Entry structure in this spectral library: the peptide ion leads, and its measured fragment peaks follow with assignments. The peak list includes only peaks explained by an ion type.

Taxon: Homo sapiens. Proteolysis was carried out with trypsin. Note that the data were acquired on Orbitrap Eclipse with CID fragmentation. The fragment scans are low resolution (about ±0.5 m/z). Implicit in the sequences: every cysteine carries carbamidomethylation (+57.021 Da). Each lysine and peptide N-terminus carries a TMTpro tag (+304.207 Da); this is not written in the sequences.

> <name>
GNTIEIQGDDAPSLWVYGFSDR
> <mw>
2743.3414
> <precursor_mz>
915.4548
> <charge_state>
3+
377.1:22 y3
466.9:13 b6 2+
524.2:8 y4
559.3:13 b3-H2O or b8 2+
577.3:8 b3
581.2:56 y5
582.2:17 y5 M+1
664.0:75 y11 2+
674.5:23 b10 2+
690.4:39 b4
691.4:11 b4 M+1
699.5:11 y12 2+
710.0:87 b11 2+
744.3:80 y6
745.3:32 y6 M+1
758.5:8 b12 2+
793.1:17 b13-H2O 2+
819.4:39 b5
820.4:14 b5 M+1
843.3:74 y7
844.3:31 y7 M+1
849.6:80 b14-H2O 2+
858.6:14 b14 2+
932.5:42 b6
933.5:22 b6 M+1
942.7:16 b15-H2O 2+
951.7:83 b15 2+
1001.1:100 b16 2+
1029.4:76 y8
1030.4:38 y8 M+1
1060.5:24 b7
1061.5:16 b7 M+1
1082.7:48 b17 2+
1111.1:19 b18 2+
1142.4:7 y9
1184.8:64 b19 2+
1228.2:12 b20 2+
1326.6:67 y11
1327.6:53 y11 M+1
1347.6:8 b10
1348.6:7 b10 M+1
1418.6:69 b11
1419.6:50 b11 M+1
1715.7:7 b14
$$$$
Estimated probability: 99%

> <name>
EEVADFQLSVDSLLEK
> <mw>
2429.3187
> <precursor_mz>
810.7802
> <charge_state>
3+
451.3:37 y1
452.2:7 y1 M+1
562.4:11 y2-H2O or b7 2+
580.4:52 y2
581.4:12 y2 M+1
619.0:16 b8 2+
653.5:13 b9-H2O 2+
662.5:13 b9 2+
675.5:8 y3-H2O
693.5:42 y3
694.5:10 y3 M+1
703.1:44 b10-H2O 2+
711.7:14 b10 2+
769.4:4 b11 2+
848.4:6 b5
860.6:100 b13-H2O 2+
869.7:25 b13 2+
926.2:70 b14 2+
990.8:30 b15 2+
995.6:6 b6
1008.6:6 y6
1123.5:6 b7
1124.6:4 b7 M+1
1236.7:8 b8
1237.6:5 b8 M+1
$$$$
Estimated probability: 99%

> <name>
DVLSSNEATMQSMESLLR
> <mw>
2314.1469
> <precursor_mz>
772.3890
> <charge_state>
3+
288.2:16 y2
401.3:14 y3
488.3:41 y4
489.2:17 y4 M+1
598.4:10 y10 2+
602.5:64 b9-H2O 2+
611.5:53 b9 2+
617.3:29 y5
618.4:11 y5 M+1
632.4:38 b3
633.4:13 b3 M+1
667.9:100 b10-H2O 2+
676.7:10 b10 2+
689.5:15 y12-H2O 2+
719.4:10 b4
748.4:25 y6
749.4:12 y6 M+1
784.5:21 b12 2+
806.4:9 b5
835.4:50 y7
836.4:20 y7 M+1
841.0:36 b13-H2O 2+
905.6:12 b14-H2O 2+
914.6:38 b14 2+
958.1:22 b15 2+
963.4:46 y8
964.4:22 y8 M+1
1005.7:79 b16-H2O 2+
1014.7:14 b16 2+
1049.4:13 b7
1071.2:71 b17 2+
1094.4:18 y9
1120.5:20 b8
1121.5:9 b8 M+1
1195.5:14 y10
1196.5:11 y10 M+1
1221.6:13 b9
1352.6:11 b10
$$$$
Estimated probability: 99%